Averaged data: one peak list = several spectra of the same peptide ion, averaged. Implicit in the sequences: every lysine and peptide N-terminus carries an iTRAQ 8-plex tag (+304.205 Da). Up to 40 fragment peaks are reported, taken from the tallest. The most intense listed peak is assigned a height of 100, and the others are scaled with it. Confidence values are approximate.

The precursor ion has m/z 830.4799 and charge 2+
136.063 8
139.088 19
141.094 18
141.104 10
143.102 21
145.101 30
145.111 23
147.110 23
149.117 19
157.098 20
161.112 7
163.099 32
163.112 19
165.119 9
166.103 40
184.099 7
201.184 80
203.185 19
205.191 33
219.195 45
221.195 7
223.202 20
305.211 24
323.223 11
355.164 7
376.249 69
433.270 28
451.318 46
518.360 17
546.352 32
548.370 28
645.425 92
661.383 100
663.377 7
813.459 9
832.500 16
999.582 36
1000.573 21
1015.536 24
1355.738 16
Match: AGLDPEQPPK
How sure: confident, 99%
Modified residues: only the fixed ones
Chemical formula: C60[13C]14H122N18[15N]2O22
Calculated monoisotopic mass: 1658.9453 Da
Share of listed intensity explained: 48%
Bond coverage: 7 of 9
From protein: sn-glycerol-3-phosphate-binding periplasmic protein UgpB (ugpB, P0AG80)
Location: 158-167
Peaks accounted for: 451.318 y1; 548.370 y2; 645.425 y3; 999.582 y6; 376.249 b1; 433.270 b2; 546.352 b3; 661.383 b4; 1015.536 b7; 518.360 a3; 355.164 PEQ internal; 305.211 tag ion; 1000.573 y6 13C

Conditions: Organism: Escherichia coli. Fragmentation method: HCD.